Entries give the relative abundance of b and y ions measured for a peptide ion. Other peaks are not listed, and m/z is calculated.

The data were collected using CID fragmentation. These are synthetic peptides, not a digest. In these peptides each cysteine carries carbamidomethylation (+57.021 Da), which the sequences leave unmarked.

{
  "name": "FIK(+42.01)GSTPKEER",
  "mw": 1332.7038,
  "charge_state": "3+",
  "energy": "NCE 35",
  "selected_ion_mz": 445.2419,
  "ms2": [[175.119,20,"y1"],[261.160,50,"b2"],[304.162,10,"y2"],[329.680,40,"y5^2"],[380.203,10,"y6^2"],[423.719,20,"y7^2"],[431.265,80,"b3"],[433.204,220,"y3"],[452.230,90,"y8^2"],[537.283,999,"y9^2"],[580.303,20,"b10^2"],[593.825,90,"y10^2"],[658.352,30,"y5"]]
}

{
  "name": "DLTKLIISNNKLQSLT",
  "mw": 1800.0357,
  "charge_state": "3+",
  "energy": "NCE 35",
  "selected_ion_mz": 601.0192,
  "ms2": [[229.118,59,"b2"],[233.150,35,"y2"],[286.176,24,"b5^2"],[320.182,47,"y3"],[330.166,35,"b3"],[342.718,24,"b6^2"],[399.260,35,"b7^2"],[442.776,35,"b8^2"],[448.240,47,"y4"],[458.261,59,"b4"],[459.256,35,"y8^2"],[499.798,24,"b9^2"],[502.772,71,"y9^2"],[556.819,129,"b10^2"],[559.314,71,"y10^2"],[561.324,200,"y5"],[571.345,82,"b5"],[615.856,35,"y11^2"],[620.867,47,"b11^2"],[672.398,47,"y12^2"],[677.409,106,"b12^2"],[684.429,235,"b6"],[689.419,71,"y6"],[736.446,35,"y13^2"],[741.438,435,"b13^2"],[784.954,552,"b14^2"],[786.970,564,"y14^2"],[797.513,270,"b7"],[803.462,47,"y7"],[841.496,999,"b15^2"],[843.512,729,"y15^2"],[884.545,59,"b8"],[917.505,24,"y8"],[998.588,47,"b9"],[1004.537,12,"y9"],[1112.631,12,"b10"]]
}

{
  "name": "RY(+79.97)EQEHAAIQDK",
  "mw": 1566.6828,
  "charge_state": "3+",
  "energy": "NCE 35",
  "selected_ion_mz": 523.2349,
  "ms2": [[262.140,100,"y2"],[390.198,30,"y3"],[391.711,320,"y7^2"],[393.645,20,"b5^2"],[400.138,60,"b2"],[456.233,20,"y8^2"],[462.174,999,"b6^2"],[497.693,450,"b7^2"],[503.282,170,"y4"],[529.181,70,"b3"],[533.211,519,"b8^2"],[574.320,340,"y5"],[589.753,220,"b9^2"],[645.357,569,"y6"],[653.782,250,"b10^2"],[657.239,150,"b4"],[706.298,20,"y11^2"],[711.296,450,"b11^2"],[782.416,80,"y7"],[786.282,370,"b5"],[923.341,50,"b6"],[994.378,20,"b7"],[1065.415,20,"b8"],[1178.499,10,"b9"]]
}

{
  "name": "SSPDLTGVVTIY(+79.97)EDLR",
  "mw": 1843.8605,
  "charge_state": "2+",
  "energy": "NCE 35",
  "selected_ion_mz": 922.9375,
  "ms2": [[288.203,70,"y2"],[387.151,10,"b4"],[403.230,30,"y3"],[500.235,50,"b5"],[532.273,120,"y4"],[544.755,40,"y8^2"],[594.289,10,"y9^2"],[601.283,70,"b6"],[622.800,40,"y10^2"],[658.304,90,"b7"],[673.324,40,"y11^2"],[729.866,50,"y12^2"],[757.373,220,"b8"],[775.302,809,"y5"],[787.379,60,"y13^2"],[835.905,999,"y14^2"],[856.441,330,"b9"],[879.422,150,"y15^2"],[888.386,250,"y6"],[957.489,80,"b10"],[989.434,859,"y7"],[1070.573,210,"b11"],[1088.502,869,"y8"],[1187.571,170,"y9"],[1244.592,480,"y10"],[1313.602,140,"b12"],[1345.640,340,"y11"],[1442.645,30,"b13"],[1458.724,30,"y12"],[1557.672,50,"b14"],[1573.751,20,"y13"],[1670.756,50,"b15"]]
}

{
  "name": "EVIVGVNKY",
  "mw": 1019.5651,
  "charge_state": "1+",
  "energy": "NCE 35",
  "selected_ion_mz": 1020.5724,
  "ms2": [[310.176,50,"y2"],[342.202,110,"b3"],[424.219,589,"y3"],[441.271,80,"b4"],[498.292,799,"b5"],[523.287,140,"y4"],[580.309,959,"y5"],[597.361,470,"b6"],[679.377,999,"y6"],[711.404,250,"b7"],[792.461,659,"y7"],[839.499,260,"b8"],[891.530,160,"y8"]]
}

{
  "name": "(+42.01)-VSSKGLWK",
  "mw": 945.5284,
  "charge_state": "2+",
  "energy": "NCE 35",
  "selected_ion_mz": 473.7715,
  "ms2": [[147.113,70,"y1"],[229.118,30,"b2"],[316.150,60,"b3"],[333.192,100,"y2"],[359.716,90,"y6^2"],[400.719,20,"b7^2"],[403.232,999,"y7^2"],[444.245,30,"b4"],[446.276,50,"y3"],[501.267,20,"b5"],[503.298,240,"y4"],[614.351,110,"b6"],[631.393,230,"y5"],[718.425,170,"y6"],[800.430,70,"b7"],[805.457,539,"y7"]]
}

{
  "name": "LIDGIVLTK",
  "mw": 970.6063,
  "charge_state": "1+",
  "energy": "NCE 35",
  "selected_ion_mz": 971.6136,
  "ms2": [[342.202,40,"b3"],[361.245,210,"y3"],[399.224,200,"b4"],[460.313,440,"y4"],[512.308,200,"b5"],[573.397,40,"y5"],[611.376,779,"b6"],[630.419,999,"y6"],[724.460,190,"b7"],[745.445,280,"y7"],[825.508,210,"b8"],[858.529,60,"y8"]]
}

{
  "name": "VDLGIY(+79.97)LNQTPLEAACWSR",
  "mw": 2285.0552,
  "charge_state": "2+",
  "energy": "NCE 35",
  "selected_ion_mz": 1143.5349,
  "ms2": [[385.208,10,"b4"],[448.230,50,"y3"],[498.292,30,"b5"],[608.261,160,"y4"],[679.298,170,"y5"],[741.322,90,"b6"],[750.335,250,"y6"],[854.406,110,"b7"],[879.378,140,"y7"],[894.892,20,"y14^2"],[951.434,40,"y15^2"],[968.449,80,"b8"],[979.945,60,"y16^2"],[992.462,20,"y8"],[1036.487,180,"y17^2"],[1089.515,999,"y9"],[1094.001,10,"y18^2"],[1096.507,240,"b9"],[1190.562,490,"y10"],[1197.555,210,"b10"],[1318.621,110,"y11"],[1407.692,40,"b12"],[1432.664,230,"y12"],[1536.734,80,"b13"],[1545.748,140,"y13"],[1607.772,60,"b14"],[1678.809,60,"b15"],[1788.777,140,"y14"],[1838.839,20,"b16"]]
}

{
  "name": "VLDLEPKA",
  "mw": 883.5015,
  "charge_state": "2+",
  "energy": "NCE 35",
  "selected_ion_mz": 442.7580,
  "ms2": [[213.160,330,"b2"],[315.203,200,"y3"],[328.187,130,"b3"],[336.682,20,"y6^2"],[393.224,100,"y7^2"],[398.234,70,"b7^2"],[557.329,100,"y5"],[570.313,100,"b5"],[667.366,10,"b6"],[672.356,999,"y6"],[785.440,70,"y7"],[795.461,10,"b7"]]
}

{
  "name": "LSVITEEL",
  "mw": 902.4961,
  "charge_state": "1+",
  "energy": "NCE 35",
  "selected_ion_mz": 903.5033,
  "ms2": [[261.145,13,"y2"],[300.192,53,"b3"],[390.187,27,"y3"],[413.276,146,"b4"],[491.235,253,"y4"],[514.324,133,"b5"],[604.319,240,"y5"],[643.366,466,"b6"],[703.387,120,"y6"],[772.409,999,"b7"],[790.419,40,"y7"]]
}

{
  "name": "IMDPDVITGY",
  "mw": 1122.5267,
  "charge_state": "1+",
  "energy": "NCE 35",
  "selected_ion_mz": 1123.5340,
  "ms2": [[360.159,10,"b3"],[453.234,20,"y4"],[552.303,20,"y5"],[572.238,40,"b5"],[671.307,579,"b6"],[764.383,340,"y7"],[784.391,999,"b7"],[879.409,160,"y8"],[885.439,390,"b8"],[942.460,420,"b9"]]
}

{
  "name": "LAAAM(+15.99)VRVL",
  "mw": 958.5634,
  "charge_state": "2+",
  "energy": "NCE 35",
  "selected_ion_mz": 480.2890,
  "ms2": [[185.128,370,"b2"],[231.170,120,"y2"],[256.166,200,"b3"],[317.191,100,"y5^2"],[327.203,90,"b4"],[352.710,70,"y6^2"],[365.207,190,"b7^2"],[387.271,320,"y3"],[388.228,979,"y7^2"],[414.742,649,"b8^2"],[423.747,140,"y8^2"],[486.340,340,"y4"],[573.307,140,"b6"],[633.375,420,"y5"],[704.412,400,"y6"],[729.408,250,"b7"],[775.449,999,"y7"],[828.476,90,"b8"],[846.487,120,"y8"]]
}

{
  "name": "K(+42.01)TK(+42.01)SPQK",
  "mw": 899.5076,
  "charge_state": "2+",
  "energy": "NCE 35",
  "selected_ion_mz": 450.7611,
  "ms2": [[147.113,80,"y1"],[275.171,110,"y2"],[315.184,10,"y5^2"],[365.708,120,"y6^2"],[372.224,10,"y3"],[377.708,10,"b6^2"],[442.266,999,"b3"],[459.256,10,"y4"],[529.298,30,"b4"],[626.351,110,"b5"],[730.409,150,"y6"],[754.409,150,"b6"]]
}

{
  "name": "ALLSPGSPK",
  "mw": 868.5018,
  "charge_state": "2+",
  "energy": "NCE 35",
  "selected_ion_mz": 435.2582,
  "ms2": [[185.128,390,"b2"],[243.140,20,"y5^2"],[244.166,50,"y2"],[298.213,180,"b3"],[331.198,10,"y3"],[343.198,100,"y7^2"],[385.245,150,"b4"],[399.740,40,"y8^2"],[485.272,290,"y5"],[572.304,500,"y6"],[626.351,50,"b7"],[685.388,999,"y7"]]
}